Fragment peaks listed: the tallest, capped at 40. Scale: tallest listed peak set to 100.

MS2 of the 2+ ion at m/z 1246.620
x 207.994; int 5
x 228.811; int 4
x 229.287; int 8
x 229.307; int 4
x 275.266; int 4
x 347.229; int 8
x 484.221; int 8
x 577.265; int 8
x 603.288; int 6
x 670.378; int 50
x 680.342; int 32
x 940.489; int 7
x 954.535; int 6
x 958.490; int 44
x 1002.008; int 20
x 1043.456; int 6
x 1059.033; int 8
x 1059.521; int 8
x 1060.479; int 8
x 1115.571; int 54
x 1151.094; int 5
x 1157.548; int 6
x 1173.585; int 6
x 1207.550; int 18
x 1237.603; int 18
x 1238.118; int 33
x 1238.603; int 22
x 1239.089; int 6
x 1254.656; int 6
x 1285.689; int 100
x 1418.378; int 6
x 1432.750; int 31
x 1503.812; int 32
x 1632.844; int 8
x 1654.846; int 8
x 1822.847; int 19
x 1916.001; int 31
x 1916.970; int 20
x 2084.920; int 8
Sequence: FDLNSPWEAFPAYRQPPESLK, probability 0.99
Molecular formula: C117H166N28O33
Calculated monoisotopic mass: 2491.2172 Da
Explained intensity: 76%
Backbone bonds with an ion: 12 of 20
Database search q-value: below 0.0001
Protein's organism: Mus musculus
Neutral mass: 2491.225 Da
Order not fixed by the main ion series: F1-D2, P6-W7, P11-Y13, R14-Q15, P16-E18, S19-L20
Marked peaks:
y3	347.229
internal PWEA	484.221
b5	577.265
y6	670.378
y8	954.535
y16²⁺	958.490
y17²⁺	1002.008
b9-NH3	1043.456
y18²⁺	1059.033
b9	1060.479
y19²⁺	1115.571
b20²⁺	1173.585
b10	1207.550
p-H2O²⁺	1237.603
p-NH3²⁺	1238.118
y11	1285.689
y12	1432.750
y13	1503.812
y14	1632.844
b15	1822.847
y16	1916.001

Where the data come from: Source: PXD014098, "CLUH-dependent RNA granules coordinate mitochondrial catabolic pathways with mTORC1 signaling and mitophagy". The biological material was derived from Mus musculus. Experimental condition: material: primary hepatocytes; genotype: liver-specific Cluh knockout. The peptides result from digestion with trypsin. Instrument = Q Exactive; fragmentation = HCD.